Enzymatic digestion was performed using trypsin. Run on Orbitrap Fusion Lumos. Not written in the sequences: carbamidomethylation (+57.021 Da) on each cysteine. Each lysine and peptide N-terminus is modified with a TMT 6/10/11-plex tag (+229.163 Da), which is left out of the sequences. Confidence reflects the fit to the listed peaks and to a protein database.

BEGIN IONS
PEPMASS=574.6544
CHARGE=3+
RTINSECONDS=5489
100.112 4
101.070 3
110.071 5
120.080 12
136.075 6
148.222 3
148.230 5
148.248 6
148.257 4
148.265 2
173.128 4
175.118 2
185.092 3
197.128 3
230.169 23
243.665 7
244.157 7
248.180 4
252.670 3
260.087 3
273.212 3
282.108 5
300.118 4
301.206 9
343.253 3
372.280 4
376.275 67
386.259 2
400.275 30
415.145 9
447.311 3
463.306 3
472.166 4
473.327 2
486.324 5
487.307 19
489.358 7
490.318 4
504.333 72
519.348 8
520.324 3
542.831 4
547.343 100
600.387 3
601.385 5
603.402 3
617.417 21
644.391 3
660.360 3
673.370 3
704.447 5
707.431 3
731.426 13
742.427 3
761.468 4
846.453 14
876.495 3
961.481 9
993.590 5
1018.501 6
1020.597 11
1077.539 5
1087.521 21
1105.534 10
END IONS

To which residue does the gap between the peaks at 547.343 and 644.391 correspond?
Gap: 97.048 | Match: proline (P) | Residue mass: 97.053

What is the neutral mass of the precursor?
Evaluating 3 × (m/z − 1.00728) gives 1720.941 Da.

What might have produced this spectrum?
AVFPSDDGSLQK
Confidence: 99%

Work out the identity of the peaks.
101.070 -> imm Q, 120.080 -> imm F, 185.092 -> int(PS), 230.169 -> tag ion, 244.157 -> y2-NH3^2+, 252.670 -> y2^2+, 260.087 -> int(DGS), 273.212 -> a1, 282.108 -> int(PSD-H2O), 300.118 -> int(PSD), 301.206 -> b1, 372.280 -> a2, 376.275 -> y1, 400.275 -> b2, 415.145 -> int(PSDD), 472.166 -> int(PSDDG), 486.324 -> y2-H2O, 487.307 -> y2-NH3, 504.333 -> y2, 519.348 -> a3, 547.343 -> b3, 600.387 -> y3-NH3, 617.417 -> y3, 644.391 -> b4, 704.447 -> y4, 731.426 -> b5, 761.468 -> y5, 846.453 -> b6, 876.495 -> y6, 961.481 -> b7, 1018.501 -> b8, 1077.539 -> a9, 1087.521 -> b9-H2O, 1105.534 -> b9

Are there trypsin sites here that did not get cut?
No site was missed.

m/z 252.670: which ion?
mz=252.670; ion=y2^2+; description=the last 2 residues (QK), charge 2+